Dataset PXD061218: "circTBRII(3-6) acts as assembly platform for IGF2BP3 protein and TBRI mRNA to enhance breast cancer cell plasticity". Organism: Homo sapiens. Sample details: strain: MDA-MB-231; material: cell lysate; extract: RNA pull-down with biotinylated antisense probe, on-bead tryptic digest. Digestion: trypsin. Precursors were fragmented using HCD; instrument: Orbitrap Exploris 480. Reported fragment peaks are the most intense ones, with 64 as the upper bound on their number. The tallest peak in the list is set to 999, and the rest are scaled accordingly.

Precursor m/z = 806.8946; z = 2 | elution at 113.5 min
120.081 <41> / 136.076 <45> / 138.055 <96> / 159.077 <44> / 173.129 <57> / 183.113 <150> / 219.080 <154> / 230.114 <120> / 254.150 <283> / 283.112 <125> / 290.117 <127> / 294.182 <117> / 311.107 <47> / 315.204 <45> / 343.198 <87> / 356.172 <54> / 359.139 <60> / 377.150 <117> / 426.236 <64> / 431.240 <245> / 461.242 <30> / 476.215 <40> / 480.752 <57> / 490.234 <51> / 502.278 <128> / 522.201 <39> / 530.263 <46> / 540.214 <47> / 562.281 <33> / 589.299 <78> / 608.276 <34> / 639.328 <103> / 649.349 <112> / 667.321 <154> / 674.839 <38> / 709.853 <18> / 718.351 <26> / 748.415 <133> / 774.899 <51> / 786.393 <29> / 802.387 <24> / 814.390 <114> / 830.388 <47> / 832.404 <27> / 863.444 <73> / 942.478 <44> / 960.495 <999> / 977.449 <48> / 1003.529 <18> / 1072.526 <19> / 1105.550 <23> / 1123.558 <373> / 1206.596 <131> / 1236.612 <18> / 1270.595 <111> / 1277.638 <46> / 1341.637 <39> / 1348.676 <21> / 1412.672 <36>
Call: LSAAM(+15.99)YPDVFAHFK
Certainty: 99%
Precursor mass error: -0.6 ppm; Explained intensity: 84%; Backbone bonds with an ion: 11 of 13; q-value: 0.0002; Protein: Pyruvate carboxylase, mitochondrial (PC, P11498); Taxon: Homo sapiens; Measured neutral mass: 1611.775 Da; Termini: one end was not made by the enzyme; Order taken from the database: L1-S2, F13-K14
Annotation:
120.081  immonium F
136.076  immonium Y
159.077  internal SA
173.129  a2
183.113  b2-H2O
219.080  internal AM(+15.99)
230.114  internal SAA
254.150  b3-H2O
283.112  internal M(+15.99)Y-CO
290.117  internal AAM(+15.99)
294.182  y2
311.107  internal M(+15.99)Y
315.204  a4
343.198  b4
356.172  internal FAH
377.150  internal SAAM(+15.99)
426.236  b5-CH4SO
431.240  y3
480.752  y8++
490.234  b5
502.278  y4
530.263  internal PDVFA
562.281  y9++
589.299  b6-CH4SO
649.349  y5
667.321  internal PDVFAH
748.415  y6
774.899  precursor-CH4SO++
863.444  y7
942.478  y8-H2O
960.495  y8
1105.550  y9-H2O
1123.558  y9
1206.596  y10-CH4SO
1270.595  y10
1277.638  y11-CH4SO
1341.637  y11
1348.676  y12-CH4SO
1412.672  y12